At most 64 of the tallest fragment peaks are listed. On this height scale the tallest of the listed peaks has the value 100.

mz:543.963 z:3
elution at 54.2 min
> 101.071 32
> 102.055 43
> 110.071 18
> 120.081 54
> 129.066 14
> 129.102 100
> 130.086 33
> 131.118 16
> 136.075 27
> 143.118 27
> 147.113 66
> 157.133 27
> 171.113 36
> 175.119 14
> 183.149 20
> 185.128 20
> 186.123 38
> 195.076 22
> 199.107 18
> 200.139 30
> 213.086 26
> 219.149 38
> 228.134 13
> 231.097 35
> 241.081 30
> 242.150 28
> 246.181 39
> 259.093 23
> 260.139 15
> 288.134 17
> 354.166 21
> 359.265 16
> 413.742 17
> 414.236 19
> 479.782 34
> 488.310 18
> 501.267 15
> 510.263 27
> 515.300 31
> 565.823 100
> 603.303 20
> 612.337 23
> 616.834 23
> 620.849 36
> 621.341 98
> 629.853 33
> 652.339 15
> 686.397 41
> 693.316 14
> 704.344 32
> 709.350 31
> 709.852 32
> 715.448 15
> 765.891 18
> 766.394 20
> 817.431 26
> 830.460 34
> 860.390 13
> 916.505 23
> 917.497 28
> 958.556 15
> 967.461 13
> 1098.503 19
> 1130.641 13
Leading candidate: EELQTAKDNLEIVK
Chance of being right: 99%
Mods: none
Elemental formula: C70H120N18O26
Intensity explained: 53%
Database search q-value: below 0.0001
Neutral mass: 1628.867 Da
Peak labels: 129.102 (y1-H2O); 565.823 (y10++); 621.341 (y11-NH3++); 147.113 (y1); 102.055 (a1); 686.397 (y12++); 246.181 (y2); 620.849 (y11-H2O++); 231.097 (a2); 830.460 (y7); 479.782 (y8++); 130.086 (y1-NH3); 629.853 (y11++); 101.071 (immonium Q); 515.300 (y9++); 200.139 (internal-AK); 241.081 (b2-H2O); 242.150 (internal-LQ); 259.093 (b2); 354.166 (b3-H2O); 414.236 (internal-LQTA); 488.310 (y4); 359.265 (y3); 958.556 (y8); 1130.641 (y10); 228.134 (internal-NL)

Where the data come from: Enzyme: trypsin. Instrument: Orbitrap Exploris 480 (fragmentation by HCD).